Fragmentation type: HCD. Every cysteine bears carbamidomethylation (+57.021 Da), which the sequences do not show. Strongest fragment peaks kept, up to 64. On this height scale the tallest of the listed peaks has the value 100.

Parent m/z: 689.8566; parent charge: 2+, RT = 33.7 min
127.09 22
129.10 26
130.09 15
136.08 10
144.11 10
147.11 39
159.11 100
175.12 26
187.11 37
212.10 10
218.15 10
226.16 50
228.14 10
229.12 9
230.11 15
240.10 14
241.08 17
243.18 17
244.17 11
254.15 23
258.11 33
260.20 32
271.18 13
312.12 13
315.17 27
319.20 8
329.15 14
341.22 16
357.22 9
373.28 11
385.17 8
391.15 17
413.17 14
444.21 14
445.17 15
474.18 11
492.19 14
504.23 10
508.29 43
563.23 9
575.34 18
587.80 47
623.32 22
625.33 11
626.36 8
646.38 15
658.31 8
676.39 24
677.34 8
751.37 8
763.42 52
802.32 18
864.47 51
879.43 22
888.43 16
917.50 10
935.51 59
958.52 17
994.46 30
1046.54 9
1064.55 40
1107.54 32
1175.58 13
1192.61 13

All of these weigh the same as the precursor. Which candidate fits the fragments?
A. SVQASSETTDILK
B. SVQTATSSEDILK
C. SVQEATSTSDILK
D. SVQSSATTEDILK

SVQEATSTSDILK, option C. Number of matched b and y ions: 7 for A, 7 for B, 13 for C and 7 for D.

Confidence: 0.99
Fragment annotation:
147.11  y1
260.20  y2
373.28  y3
575.34  y5
676.39  y6
763.42  y7
864.47  y8
935.51  y9
1064.55  y10
1192.61  y11
187.11  b2
315.17  b3
444.21  b4
129.10  y1-18
130.09  y1-17
917.50  y9-18
1046.54  y10-18
1175.58  y11-17
587.80  y11-18^2
159.11  a2
228.14  int. VQ
229.12  int. DI
230.11  int. QE-28
240.10  int. QE-18
258.11  int. QE
329.15  int. QEA
391.15  int. STSD